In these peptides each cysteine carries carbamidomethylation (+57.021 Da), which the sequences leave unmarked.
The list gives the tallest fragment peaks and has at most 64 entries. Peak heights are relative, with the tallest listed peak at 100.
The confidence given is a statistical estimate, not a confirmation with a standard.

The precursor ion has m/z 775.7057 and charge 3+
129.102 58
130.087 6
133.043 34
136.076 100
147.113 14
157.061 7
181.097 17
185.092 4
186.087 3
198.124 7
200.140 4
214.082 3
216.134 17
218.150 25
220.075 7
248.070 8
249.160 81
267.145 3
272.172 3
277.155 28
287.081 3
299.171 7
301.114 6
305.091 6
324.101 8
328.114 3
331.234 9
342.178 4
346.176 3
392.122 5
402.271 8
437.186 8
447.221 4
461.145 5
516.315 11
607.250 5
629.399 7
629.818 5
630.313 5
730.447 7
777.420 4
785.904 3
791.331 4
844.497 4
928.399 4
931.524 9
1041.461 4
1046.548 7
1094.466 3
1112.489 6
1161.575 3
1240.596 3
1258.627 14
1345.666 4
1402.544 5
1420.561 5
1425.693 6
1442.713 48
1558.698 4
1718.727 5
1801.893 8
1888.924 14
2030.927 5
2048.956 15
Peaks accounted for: 147.113 = y1 +K; 218.150 = y2 +A; 331.234 = y3 +I; 402.271 = y4 +A; 516.315 = y5 +N; 629.399 = y6 +L; 730.447 = y7 +T; 844.497 = y8 +N; 931.524 = y9 +S; 1046.548 = y10 +D; 1161.575 = y11 +D; 1258.627 = y12 +P; 629.818 = y12++; 1345.666 = y13 +S; 1442.713 = y14 +P; 785.904 = y15++ +K; 1801.893 = y18 +GSS; 1888.924 = y19 +S; 630.313 = y19+++; 2048.956 = y20 +C; 277.155 = b2 +IY; 437.186 = b3 +C; 129.102 = y1-H2O; 130.087 = y1-NH3; 200.140 = y2-H2O; 1425.693 = y14-NH3; 249.160 = a2; 185.092 = internal-PS; 186.087 = internal-NA; 198.124 = internal-SK-H2O; 216.134 = internal-SK; 220.075 = internal-CS-CO; 248.070 = internal-CS; 287.081 = internal-CSG-H2O; 299.171 = internal-LNA; 305.091 = internal-CSG; 324.101 = internal-YC; 328.114 = internal-PDD; 392.122 = internal-CSGS; 133.043 = imm(C(cam)); 136.076 = imm(Y)
Match: IYCSGSSKPSPDDSNTLNAIAK
Confidence: 99%
Molecular formula: C97H157N27O37S
Error: -0.1 ppm
Backbone bonds with an ion: 18 of 21
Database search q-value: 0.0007
Taxon: Spodoptera frugiperda
Observed mass: 2324.095 Da

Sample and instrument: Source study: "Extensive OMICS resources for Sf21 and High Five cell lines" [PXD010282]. Organisms in this study: Spodoptera frugiperda and Trichoplusia ni. Experimental condition: strain: Sf21; material: cells; extract: tryptic peptides, high pH reversed-phase prefractionated; method: MaxQuant Andromeda peak list, HCD FTMS. Proteins were proteolysed with trypsin. Note that fragments of known charge are reported as if singly charged.